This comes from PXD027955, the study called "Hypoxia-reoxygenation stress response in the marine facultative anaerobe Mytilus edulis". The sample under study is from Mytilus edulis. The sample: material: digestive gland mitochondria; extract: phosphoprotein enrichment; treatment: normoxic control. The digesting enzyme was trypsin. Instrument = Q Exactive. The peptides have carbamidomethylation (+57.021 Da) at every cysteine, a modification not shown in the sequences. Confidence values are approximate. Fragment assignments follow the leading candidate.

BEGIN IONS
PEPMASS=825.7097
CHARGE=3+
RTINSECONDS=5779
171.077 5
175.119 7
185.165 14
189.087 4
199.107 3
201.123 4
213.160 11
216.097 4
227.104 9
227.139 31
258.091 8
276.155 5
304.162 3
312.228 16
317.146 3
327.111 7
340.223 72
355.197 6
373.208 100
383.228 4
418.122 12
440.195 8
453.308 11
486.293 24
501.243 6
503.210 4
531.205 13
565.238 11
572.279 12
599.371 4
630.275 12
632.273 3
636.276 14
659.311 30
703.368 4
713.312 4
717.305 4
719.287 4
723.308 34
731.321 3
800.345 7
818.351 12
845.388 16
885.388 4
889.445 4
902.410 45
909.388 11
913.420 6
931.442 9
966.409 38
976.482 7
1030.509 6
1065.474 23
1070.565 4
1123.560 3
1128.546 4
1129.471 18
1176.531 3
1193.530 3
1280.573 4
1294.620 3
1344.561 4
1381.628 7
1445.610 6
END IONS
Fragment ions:
- y1, 175.119
- y2, 304.162
- y4, 565.238
- y5, 636.276
- y6, 723.308
- y7, 909.388
- y8, 966.409
- y9, 1129.471
- y11, 1344.561
- y12, 1445.610
- b2, 213.160
- b7, 818.351
- b8, 931.442
- b9, 1030.509
- y4-CH4SO, 501.243
- y5-CH4SO, 572.279
- y6-CH4SO, 659.311
- y7-CH4SO, 845.388
- y8-CH4SO, 902.410
- y9-CH4SO, 1065.474
- y10-CH4SO, 1193.530
- b4-H2O, 383.228
- b7-H2O, 800.345
- b8-H2O, 913.420
- a2, 185.165
- int. TSQ, 317.146
- int. PCC, 418.122
- int. PCCI, 531.205
- int. PCCIV, 630.275
- int. PCCIVT, 731.321
Potential peptides:
#1 LVTSPCCIVTSQYGWSANM(+15.99)ER | 0.99
Calculated monoisotopic mass: 2474.1029 Da | Precursor mass error: +1.8 ppm | Share of listed intensity explained: 50% | Backbone bonds with an ion: 13 of 20 | Species: Mytilus edulis | Residues the ladder does not order: L1-V2, T3-C7, S11-Q12, N18-M19